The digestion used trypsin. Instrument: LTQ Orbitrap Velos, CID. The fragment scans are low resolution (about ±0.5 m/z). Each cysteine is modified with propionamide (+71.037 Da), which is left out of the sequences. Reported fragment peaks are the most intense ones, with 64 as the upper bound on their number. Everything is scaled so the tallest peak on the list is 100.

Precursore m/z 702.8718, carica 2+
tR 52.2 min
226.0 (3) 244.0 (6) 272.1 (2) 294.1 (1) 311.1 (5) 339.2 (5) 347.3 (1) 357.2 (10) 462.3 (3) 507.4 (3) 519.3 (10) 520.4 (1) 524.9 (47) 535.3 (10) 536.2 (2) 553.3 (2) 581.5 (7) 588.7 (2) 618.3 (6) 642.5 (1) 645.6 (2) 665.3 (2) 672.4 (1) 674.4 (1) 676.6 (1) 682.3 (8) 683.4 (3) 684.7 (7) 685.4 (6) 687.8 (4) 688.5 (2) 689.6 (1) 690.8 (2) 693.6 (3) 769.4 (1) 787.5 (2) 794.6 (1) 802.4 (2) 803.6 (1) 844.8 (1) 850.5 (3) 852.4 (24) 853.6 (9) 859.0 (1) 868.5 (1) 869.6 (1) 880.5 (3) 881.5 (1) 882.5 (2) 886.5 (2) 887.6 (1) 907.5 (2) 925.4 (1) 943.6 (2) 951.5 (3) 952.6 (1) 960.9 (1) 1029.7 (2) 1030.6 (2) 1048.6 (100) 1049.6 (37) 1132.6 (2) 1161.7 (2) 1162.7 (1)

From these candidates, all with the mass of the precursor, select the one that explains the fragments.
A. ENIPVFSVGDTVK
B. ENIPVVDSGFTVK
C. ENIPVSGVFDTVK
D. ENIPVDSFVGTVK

Selected: A, ENIPVFSVGDTVK. Count of matched b and y ions: 16 for A, 10 for B, 12 for C and 10 for D.

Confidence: high, 99%
Identified fragments: 226.0 -> b2-H2O, 244.0 -> b2, 339.2 -> b3-H2O, 357.2 -> b3, 462.3 -> y4, 519.3 -> y5, 520.4 -> y5 iso1, 524.9 -> y10^2+, 535.3 -> b5-H2O, 581.5 -> y11^2+, 618.3 -> y6, 682.3 -> b6-H2O, 852.4 -> y8, 853.6 -> y8 iso1, 886.5 -> b8, 887.6 -> b8 iso1, 951.5 -> y9, 952.6 -> y9 iso1, 1048.6 -> y10, 1049.6 -> y10 iso1, 1161.7 -> y11, 1162.7 -> y11 iso1